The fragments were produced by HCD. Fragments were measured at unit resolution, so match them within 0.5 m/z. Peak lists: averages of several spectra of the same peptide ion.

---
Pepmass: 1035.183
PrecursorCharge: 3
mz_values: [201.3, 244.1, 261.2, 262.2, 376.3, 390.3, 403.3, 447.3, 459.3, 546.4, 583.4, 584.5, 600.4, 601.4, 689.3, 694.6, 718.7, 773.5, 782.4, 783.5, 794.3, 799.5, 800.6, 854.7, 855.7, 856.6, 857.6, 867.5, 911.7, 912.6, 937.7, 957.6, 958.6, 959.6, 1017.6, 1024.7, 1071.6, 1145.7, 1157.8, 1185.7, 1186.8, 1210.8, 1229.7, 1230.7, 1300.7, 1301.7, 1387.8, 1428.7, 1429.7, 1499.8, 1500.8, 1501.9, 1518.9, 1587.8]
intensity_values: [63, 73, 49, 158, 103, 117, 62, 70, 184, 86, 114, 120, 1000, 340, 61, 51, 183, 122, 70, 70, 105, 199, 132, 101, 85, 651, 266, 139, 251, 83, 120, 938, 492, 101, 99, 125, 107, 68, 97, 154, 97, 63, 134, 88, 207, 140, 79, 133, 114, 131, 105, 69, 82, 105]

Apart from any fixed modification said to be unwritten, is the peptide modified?
No reportable modification.

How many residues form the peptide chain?
29 residues.

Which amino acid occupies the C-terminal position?
That is arginine (R).

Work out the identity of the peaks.
244.1 [y2-H2O] | 262.2 [y2] | 390.3 [y3] | 403.3 [a4] | 546.4 [b5] | 583.4 [y5-NH3] | 600.4 [y5] | 601.4 [y5 iso1] | 782.4 [y7-NH3] | 794.3 [y15++ or b15-H2O++] | 799.5 [y7] | 800.6 [y7 iso1] | 856.6 [y8] | 857.6 [y8 iso1] | 957.6 [y9] | 958.6 [y9 iso1] | 1017.6 [b19++] | 1145.7 [b10] | 1185.7 [y11] | 1186.8 [y11 iso1] | 1300.7 [y12] | 1301.7 [y12 iso1] | 1428.7 [y13] | 1429.7 [y13 iso1] | 1499.8 [y14] | 1500.8 [y14 iso1]

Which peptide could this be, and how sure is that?
VAFLDTPYTHSLTASAQDDITGAQPLQSR (0.99)